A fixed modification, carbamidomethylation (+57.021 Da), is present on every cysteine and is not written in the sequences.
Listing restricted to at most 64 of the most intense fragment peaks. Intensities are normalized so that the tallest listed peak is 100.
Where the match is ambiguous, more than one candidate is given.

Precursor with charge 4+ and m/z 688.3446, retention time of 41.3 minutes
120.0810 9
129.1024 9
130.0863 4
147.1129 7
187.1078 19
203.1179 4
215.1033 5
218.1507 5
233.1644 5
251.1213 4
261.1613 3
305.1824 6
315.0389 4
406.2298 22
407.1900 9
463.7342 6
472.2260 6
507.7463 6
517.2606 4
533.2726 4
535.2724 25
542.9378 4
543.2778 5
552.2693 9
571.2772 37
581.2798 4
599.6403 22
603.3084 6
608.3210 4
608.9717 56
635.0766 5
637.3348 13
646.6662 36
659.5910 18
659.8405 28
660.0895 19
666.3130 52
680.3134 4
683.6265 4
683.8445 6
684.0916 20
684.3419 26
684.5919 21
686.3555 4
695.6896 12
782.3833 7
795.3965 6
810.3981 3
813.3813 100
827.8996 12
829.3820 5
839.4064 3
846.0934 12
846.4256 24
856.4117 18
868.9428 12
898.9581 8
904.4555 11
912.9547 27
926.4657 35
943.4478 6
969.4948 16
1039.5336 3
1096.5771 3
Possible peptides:
1. DVKREEGEAFAREHGLIFMETSAK - 0.99
Molecular formula: C119H188N34O39S | Calculated mass: 2749.3494 Da | Mass error: -0.0 ppm | Share of listed intensity explained: 88% | Bond coverage: 15 of 23 | Species: Homo sapiens | Order not shown by the fragments: K3-E8, A11-H14
Assigned peaks: 120.0810: Imm-F | 129.1024: y1-H2O | 130.0863: y1-NH3 | 147.1129: y1 | 187.1078: a2 | 215.1033: b2 | 218.1507: y2 | 233.1644: internal-IF-CO | 261.1613: internal-IF | 305.1824: y3 | 406.2298: y4 | 407.1900: y7^2+ | 463.7342: y8^2+ | 472.2260: b8^2+ | 507.7463: b9^2+ | 517.2606: y5-H2O | 535.2724: y5 | 552.2693: b14^3+ | 571.2772: b15^3+ | 581.2798: b10^2+ | 603.3084: y16^3+ | 608.9717: b16^3+ | 646.6662: b17^3+ | 659.5910: y23^4+ | 659.8405: y23^4+ 13C | 660.0895: y23^4+ 13C2 | 666.3130: y6 | 683.8445: parent-H2O^4+ | 684.0916: parent-NH3^4+ | 684.3419: parent-NH3^4+ 13C | 684.5919: parent-NH3^4+ 13C2 | 695.6896: b18^3+ | 782.3833: b20^3+ | 813.3813: y7 | 827.8996: b14^2+ | 846.0934: y22^3+ | 846.4256: y22^3+ 13C | 856.4117: b15^2+ | 868.9428: y15^2+ | 904.4555: y16^2+ | 912.9547: b16^2+ | 926.4657: y8 | 943.4478: b8 | 969.4948: b17^2+ | 1096.5771: y10

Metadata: Species of origin: Homo sapiens. Cleavage enzyme: trypsin. Fragmented using HCD.